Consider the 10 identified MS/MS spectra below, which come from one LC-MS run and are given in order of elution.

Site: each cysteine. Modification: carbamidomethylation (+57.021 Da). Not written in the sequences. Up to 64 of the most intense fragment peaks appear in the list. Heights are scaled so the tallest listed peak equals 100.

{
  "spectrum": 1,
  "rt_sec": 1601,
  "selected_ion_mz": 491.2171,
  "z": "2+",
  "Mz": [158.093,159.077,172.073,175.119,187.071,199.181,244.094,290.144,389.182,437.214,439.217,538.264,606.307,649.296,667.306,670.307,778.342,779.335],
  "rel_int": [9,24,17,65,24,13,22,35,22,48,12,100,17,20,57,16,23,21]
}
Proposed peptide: ADQETFDR
Confidence: 0.99
Monoisotopic mass: 980.4199 Da
Matched intensity: 82%
From protein: Fucoxanthin chlorophyll a/c protein 6 (Lhcf6, B8BX92)
Position in protein: 54-61
Peak labels:
ion	m/z
y4	538.264
y1	175.119
y5	667.306
y3	437.214
y2	290.144
a2	159.077
b2	187.071
y6-NH3	778.342
internal-DQ	244.094
y6-H2O 2+	389.182
y5-H2O	649.296
y1-NH3	158.093

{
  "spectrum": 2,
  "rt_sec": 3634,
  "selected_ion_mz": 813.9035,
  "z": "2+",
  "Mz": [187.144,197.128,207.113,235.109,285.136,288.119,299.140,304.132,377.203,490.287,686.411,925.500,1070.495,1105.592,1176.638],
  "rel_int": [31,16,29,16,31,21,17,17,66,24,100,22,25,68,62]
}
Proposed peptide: FSSEAYQQPVLTEK
Confidence: 0.90
Monoisotopic mass: 1625.7937 Da
Matched intensity: 81%
From protein: ERD4-related membrane protein (THAPSDRAFT_22168, B8C1D9)
Position in protein: 1136-1149
Peak labels:
ion	m/z
y6	686.411
y9	1105.592
y3	377.203
y10	1176.638
a2	207.113
y4	490.287
y8-NH3	925.500
internal-SEA	288.119
b3-H2O	304.132
internal-PV	197.128
b2	235.109

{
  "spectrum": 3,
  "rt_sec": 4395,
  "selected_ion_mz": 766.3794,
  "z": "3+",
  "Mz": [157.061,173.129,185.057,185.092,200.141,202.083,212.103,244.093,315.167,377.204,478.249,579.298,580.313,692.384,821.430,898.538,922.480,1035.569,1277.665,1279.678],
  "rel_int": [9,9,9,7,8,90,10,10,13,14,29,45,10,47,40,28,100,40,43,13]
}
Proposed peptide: SNINSFGATQGGQITEITTTEK
Confidence: 0.90
Monoisotopic mass: 2296.1183 Da
Matched intensity: 82%
From protein: Cytochrome f (petA, A0T0R9)
Position in protein: 196-217
Peak labels:
ion	m/z
y8	922.480
b2	202.083
y6	692.384
y5	579.298
y12	1277.665
y9	1035.569
y7	821.430
y4	478.249
y3	377.204
b3	315.167
b2-NH3	185.057

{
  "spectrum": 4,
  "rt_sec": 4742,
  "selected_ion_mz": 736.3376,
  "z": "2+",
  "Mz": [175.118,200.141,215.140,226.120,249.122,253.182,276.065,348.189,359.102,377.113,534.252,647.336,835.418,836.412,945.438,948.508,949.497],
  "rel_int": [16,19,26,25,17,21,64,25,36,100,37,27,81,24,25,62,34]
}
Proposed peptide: CDTFLSTLGESNK
Confidence: 0.99
Monoisotopic mass: 1470.6661 Da
Matched intensity: 74%
From protein: very-long-chain (3R)-3-hydroxyacyl-CoA dehydratase (THAPS_6781, B5YMG6)
Position in protein: 203-215
Peak labels:
ion	m/z
b3	377.113
y8	835.418
b2	276.065
y9	948.508
y5	534.252
b3-H2O	359.102
y6	647.336
internal-TL	215.140
y3	348.189
internal-TF	249.122

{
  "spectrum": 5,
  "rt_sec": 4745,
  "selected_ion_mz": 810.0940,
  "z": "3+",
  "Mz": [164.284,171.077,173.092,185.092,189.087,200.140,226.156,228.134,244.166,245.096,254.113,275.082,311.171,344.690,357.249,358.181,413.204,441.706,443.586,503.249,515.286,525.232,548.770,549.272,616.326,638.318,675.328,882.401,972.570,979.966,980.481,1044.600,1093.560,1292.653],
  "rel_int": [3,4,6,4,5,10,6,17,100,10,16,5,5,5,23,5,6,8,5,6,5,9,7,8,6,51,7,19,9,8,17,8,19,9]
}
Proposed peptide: IPDSPQPM(+15.99)ITSTTATSSNIIIPK
Confidence: 0.90
Monoisotopic mass: 2427.2567 Da
Matched intensity: 66%
From protein: FAD-binding PCMH-type domain-containing protein (THAPSDRAFT_bd1810, B8LE89)
Position in protein: 519-541
Peak labels:
ion	m/z
y2	244.166
b6	638.318
y3	357.249
b8	882.401
internal-NI	228.134
internal-PM(+15.99)	245.096
internal-NI-CO	200.140
y9	972.570
internal-PDSPQ	525.232
b4	413.204
internal-TA	173.092
y2-H2O	226.156
internal-TS	189.087
internal-PM(+15.99)I	358.181
internal-TS-H2O	171.077
internal-SP	185.092

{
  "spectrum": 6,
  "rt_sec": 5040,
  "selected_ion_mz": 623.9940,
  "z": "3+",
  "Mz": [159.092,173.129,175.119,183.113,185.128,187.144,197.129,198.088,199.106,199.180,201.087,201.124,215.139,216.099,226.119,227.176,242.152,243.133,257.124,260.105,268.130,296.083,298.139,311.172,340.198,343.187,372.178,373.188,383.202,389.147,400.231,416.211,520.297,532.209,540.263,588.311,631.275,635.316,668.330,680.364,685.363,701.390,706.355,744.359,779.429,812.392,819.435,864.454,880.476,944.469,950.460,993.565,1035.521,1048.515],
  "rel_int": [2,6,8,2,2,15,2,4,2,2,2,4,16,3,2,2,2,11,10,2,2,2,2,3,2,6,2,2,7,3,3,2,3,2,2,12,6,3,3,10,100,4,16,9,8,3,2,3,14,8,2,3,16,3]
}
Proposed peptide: LEECVILNTIPSTPQR
Confidence: 0.99
Monoisotopic mass: 1868.9666 Da
Matched intensity: 56%
From protein: ribose-phosphate diphosphokinase (PRS1, B8BTT5)
Position in protein: 261-276
Peak labels:
ion	m/z
y6	685.363
a2	215.139
y5	588.311
b2	243.133
b6	744.359
y1	175.119
y3-NH3	383.202
y6 2+	343.187
b5	631.275
internal-NT-H2O	198.088
internal-NT	216.099
internal-ECV	389.147
y3	400.231
y6-NH3	668.330
internal-CVI	373.188
b4	532.209
b3	372.178
internal-IL	227.176
internal-IL-CO	199.180
internal-PQ	226.119
internal-CV	260.105
internal-TP	199.106

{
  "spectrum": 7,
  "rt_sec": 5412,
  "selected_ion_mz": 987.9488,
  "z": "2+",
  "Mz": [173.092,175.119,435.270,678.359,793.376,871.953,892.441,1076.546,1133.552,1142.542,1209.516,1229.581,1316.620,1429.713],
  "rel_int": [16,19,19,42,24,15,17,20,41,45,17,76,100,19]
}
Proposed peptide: ATEEDLSSSYVDQDLFR
Confidence: 0.99
Monoisotopic mass: 1973.8854 Da
Matched intensity: 80%
From protein: SEA domain-containing protein (THAPSDRAFT_21429, B8BV84)
Position in protein: 185-201
Peak labels:
ion	m/z
y11	1316.620
y10	1229.581
y9	1142.542
y5	678.359
y6	793.376
y1	175.119
y3	435.270
y12	1429.713
y7	892.441
b2	173.092

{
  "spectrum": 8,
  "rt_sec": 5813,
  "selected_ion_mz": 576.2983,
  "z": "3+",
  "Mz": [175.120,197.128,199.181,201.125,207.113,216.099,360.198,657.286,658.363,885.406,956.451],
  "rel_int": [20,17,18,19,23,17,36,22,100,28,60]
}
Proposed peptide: VFDHSALDAINALANR
Confidence: 0.90
Monoisotopic mass: 1725.8798 Da
Matched intensity: 74%
From protein: Sulfate transporter (THAPSDRAFT_263781, B8LBV2)
Position in protein: 460-475
Peak labels:
ion	m/z
y6	658.363
b9	956.451
y3	360.198
b8	885.406
b6	657.286
y1	175.120

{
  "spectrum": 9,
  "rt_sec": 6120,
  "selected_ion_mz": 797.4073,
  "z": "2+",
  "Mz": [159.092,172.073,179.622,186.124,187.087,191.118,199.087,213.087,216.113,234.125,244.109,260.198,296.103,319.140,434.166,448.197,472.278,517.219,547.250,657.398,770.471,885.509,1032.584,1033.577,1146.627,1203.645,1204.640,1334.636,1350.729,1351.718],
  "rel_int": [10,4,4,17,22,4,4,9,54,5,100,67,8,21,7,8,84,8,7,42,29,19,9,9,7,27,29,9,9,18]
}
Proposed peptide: GWFGNFDIGKPDLK
Confidence: 0.99
Monoisotopic mass: 1592.7987 Da
Matched intensity: 85%
From protein: Fucoxanthin chlorophyll a/c light-harvesting protein, major type (Lhcf7, B8BX93)
Position in protein: 129-142
Peak labels:
ion	m/z
b2	244.109
y4	472.278
y2	260.198
a2	216.113
y6	657.398
y7	770.471
y11 isotope	1204.640
y11	1203.645
internal-FGN	319.140
y8	885.509
internal-GK	186.124
imm W	159.092
b12	1334.636
internal-PD	213.087
y12	1350.729
y9	1032.584
b4	448.197
y10	1146.627
internal-GN	172.073

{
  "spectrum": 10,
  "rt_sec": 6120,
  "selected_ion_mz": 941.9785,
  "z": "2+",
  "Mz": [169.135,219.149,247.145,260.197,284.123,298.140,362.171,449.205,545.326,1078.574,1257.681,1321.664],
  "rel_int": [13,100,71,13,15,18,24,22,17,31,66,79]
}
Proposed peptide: FVDSLGGETATIM(+15.99)GDLLK
Confidence: 0.90
Monoisotopic mass: 1881.9394 Da
Matched intensity: 76%
From protein: V-type proton ATPase subunit (VAT3, B8CC80)
Position in protein: 209-226
Peak labels:
ion	m/z
a2	219.149
y13	1321.664
b2	247.145
y10	1078.574
b3	362.171
b4	449.205
y5	545.326
y2	260.197

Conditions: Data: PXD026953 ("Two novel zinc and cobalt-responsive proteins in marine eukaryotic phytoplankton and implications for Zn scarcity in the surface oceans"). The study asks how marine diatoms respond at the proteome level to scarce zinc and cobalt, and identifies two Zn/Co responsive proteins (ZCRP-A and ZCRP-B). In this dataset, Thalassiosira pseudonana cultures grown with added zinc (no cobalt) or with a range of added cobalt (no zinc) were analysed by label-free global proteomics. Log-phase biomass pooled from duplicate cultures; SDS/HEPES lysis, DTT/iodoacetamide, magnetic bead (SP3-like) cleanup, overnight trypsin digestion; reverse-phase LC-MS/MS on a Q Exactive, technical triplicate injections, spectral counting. Sample conditions: organism: Thalassiosira pseudonana; strain: CCMP1335; material: whole cells; treatment: cobalt added (no zinc); time: log phase; medium: EDTA-buffered trace metal seawater medium. Digestion protease: trypsin. The spectra were recorded on Q Exactive.